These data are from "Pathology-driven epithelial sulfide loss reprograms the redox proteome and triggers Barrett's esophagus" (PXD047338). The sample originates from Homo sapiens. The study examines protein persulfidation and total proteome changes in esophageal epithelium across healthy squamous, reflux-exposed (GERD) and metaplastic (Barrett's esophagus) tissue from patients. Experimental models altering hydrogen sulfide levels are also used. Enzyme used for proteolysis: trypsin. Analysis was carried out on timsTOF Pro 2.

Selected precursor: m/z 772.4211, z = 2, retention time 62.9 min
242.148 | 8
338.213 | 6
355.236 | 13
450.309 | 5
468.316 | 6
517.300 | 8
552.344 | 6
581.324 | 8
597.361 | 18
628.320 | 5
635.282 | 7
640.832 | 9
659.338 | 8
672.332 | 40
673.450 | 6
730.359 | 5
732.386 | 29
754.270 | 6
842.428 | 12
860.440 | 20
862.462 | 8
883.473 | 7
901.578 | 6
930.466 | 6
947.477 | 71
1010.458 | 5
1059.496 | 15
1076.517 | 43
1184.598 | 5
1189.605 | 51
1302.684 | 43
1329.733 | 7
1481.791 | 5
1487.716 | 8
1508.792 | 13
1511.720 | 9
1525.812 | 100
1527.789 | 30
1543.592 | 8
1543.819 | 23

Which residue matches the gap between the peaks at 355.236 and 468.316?
Gap of 113.080 observed, consistent with residue mass 113.084 for leucine or isoleucine (L/I).

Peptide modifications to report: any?
The answer is no.

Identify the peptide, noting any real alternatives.
QLLLESQSQLDAAK (99%)

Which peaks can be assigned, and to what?
y_5 (517.30), y_7 (732.39), y_8 (860.44), y_9 (947.48), y_10 (1076.52), y_11 (1189.61), y_12 (1302.68), b_2 (242.15), b_3 (355.24), b_4 (468.32), b_5 (597.36), y_6-NH3 (628.32), y_8-H2O (842.43), y_9-NH3 (930.47), y_10-NH3 (1059.50), b_3-NH3 (338.21), b_4-H2O (450.31), p (1543.82)

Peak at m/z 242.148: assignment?
m/z: 242.148 | Ion: b_2 | Description: the first 2 residues (QL), charge 1+